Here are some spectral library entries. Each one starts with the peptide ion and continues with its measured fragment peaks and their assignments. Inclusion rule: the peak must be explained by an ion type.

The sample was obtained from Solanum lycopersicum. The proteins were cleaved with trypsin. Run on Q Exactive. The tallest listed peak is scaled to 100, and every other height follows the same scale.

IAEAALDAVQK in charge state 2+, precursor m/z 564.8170
129.103 69 y1-18
130.086 14 y1-17
147.113 30 y1
157.134 81 a2
173.092 12 int AE-28
183.076 11 int AE-18
185.129 100 b2
201.087 15 int AE
228.135 11 int VQ
258.145 30 y2-17
272.125 30 int AEA
275.171 13 y2
300.155 11 int ALD
314.171 14 b3
343.162 16 int AEAA
371.194 10 int AALD
374.239 9 y3
445.280 15 y4
560.307 30 y5
673.388 15 y6
744.425 43 y7
815.469 45 y8
944.506 30 y9
1015.540 37 y10
How sure: 0.99